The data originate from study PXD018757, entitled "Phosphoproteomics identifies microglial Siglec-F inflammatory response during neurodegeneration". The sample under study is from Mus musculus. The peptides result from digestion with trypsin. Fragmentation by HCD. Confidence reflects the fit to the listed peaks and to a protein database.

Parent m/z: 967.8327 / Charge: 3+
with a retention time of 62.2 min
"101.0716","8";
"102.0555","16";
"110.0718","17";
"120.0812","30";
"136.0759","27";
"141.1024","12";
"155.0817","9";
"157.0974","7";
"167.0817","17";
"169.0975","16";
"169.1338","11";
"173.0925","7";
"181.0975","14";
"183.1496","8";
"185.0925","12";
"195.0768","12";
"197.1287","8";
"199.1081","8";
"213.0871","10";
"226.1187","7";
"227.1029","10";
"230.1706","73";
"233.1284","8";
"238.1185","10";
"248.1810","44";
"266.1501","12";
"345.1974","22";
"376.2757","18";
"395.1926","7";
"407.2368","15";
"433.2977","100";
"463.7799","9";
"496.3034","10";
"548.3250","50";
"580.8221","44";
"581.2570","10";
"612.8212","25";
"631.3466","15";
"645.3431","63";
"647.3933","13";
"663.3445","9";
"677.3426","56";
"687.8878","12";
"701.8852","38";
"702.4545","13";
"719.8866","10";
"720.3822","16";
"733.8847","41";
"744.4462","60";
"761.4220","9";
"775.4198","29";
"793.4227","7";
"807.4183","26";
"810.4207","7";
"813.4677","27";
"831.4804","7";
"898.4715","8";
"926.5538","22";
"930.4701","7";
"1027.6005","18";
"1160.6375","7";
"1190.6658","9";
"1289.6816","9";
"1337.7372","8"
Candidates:
1. (tmt)-DK(tmt)PM(ox)YDEIFYTLS(ph)PVDGK(tmt)	secure, 98%
Elemental formula: C121[13C]12H205N23[15N]3O41PS
Bonds covered: 11 of 17
Protein match: EH domain-containing protein 3 (Ehd3, Q9QXY6)
Protein positions: 444-461
Species: Mus musculus
Observed mass: 2900.476 Da
Stretches of unproven order: P3-D6, Y10-S13
What each peak is: 376.28: y1+, 433.30: y2+, 548.33: y3+, 647.39: y4+, 744.45: y5+, 345.20: b1+, 702.45: b2+, 612.82: b6++, 677.34: b7++, 733.88: b8++, 807.42: b9++, 266.15: y3-NH3++, 813.47: y6-H3PO4+, 407.24: y6-H3PO4++, 926.55: y7-H3PO4+, 463.78: y7-H3PO4++, 1027.60: y8-H3PO4+, 1190.67: y9-H3PO4+, 1337.74: y10-H3PO4+, 1160.64: b6-CH4SO+, 1289.68: b7-CH4SO+, 930.47: b11-H2O++, 169.13: internal-PV-CO, 197.13: internal-PV, 102.06: imm. E, 120.08: imm. F, 136.08: imm. Y, 230.17: intact tag